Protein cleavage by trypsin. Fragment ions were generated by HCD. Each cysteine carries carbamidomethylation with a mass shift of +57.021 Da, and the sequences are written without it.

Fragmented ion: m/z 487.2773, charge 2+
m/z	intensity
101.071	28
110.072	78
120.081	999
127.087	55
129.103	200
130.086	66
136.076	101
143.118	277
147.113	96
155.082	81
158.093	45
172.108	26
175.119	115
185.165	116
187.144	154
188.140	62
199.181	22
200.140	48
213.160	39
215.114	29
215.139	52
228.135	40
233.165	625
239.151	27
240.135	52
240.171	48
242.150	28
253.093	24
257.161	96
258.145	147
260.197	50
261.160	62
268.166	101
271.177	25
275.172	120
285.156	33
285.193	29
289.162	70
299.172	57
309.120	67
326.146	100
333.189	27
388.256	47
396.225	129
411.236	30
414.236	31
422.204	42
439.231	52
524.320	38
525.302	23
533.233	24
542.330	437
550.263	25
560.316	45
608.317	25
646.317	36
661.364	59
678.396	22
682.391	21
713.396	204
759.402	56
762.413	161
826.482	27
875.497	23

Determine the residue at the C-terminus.
K = lysine.

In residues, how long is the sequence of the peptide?
9 residues in total.

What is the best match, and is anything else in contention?
FIGNPGIQK
Match confidence: secure, 99%
Alternatives: n/a

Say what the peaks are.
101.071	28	imm Q
110.072	78	n/a
120.081	999	imm F
127.087	55	int. PG-CO
129.103	200	y1-H2O
130.086	66	y1-NH3
136.076	101	n/a
143.118	277	n/a
147.113	96	y1
155.082	81	int. PG
158.093	45	n/a
172.108	26	n/a
175.119	115	n/a
185.165	116	n/a
187.144	154	n/a
188.140	62	n/a
199.181	22	n/a
200.140	48	n/a
213.160	39	n/a
215.114	29	n/a
215.139	52	n/a
228.135	40	n/a
233.165	625	a2
239.151	27	n/a
240.135	52	n/a
240.171	48	n/a
242.150	28	int. IQ
253.093	24	n/a
257.161	96	y2-H2O
258.145	147	y2-NH3
260.197	50	n/a
261.160	62	b2
268.166	101	int. PGI
271.177	25	n/a
275.172	120	y2
285.156	33	int. IGN
285.193	29	n/a
289.162	70	n/a
299.172	57	int. GIQ
309.120	67	n/a
326.146	100	int. GNPG
333.189	27	n/a
388.256	47	y3
396.225	129	int. PGIQ
411.236	30	n/a
414.236	31	n/a
422.204	42	n/a
439.231	52	n/a
524.320	38	n/a
525.302	23	y5-NH3
533.233	24	n/a
542.330	437	y5
550.263	25	n/a
560.316	45	n/a
608.317	25	n/a
646.317	36	n/a
661.364	59	n/a
678.396	22	n/a
682.391	21	n/a
713.396	204	y7
759.402	56	n/a
762.413	161	n/a
826.482	27	y8
875.497	23	n/a

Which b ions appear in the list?
b2.

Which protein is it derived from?
Leucine-rich repeat serine/threonine-protein kinase 2 (LRRK2, Q5S007), residues 553 to 561.

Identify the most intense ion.
Peak m/z 120.081 -> imm F: the immonium ion of phenylalanine.

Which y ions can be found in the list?
y1, y2, y3, y5, y7 and y8.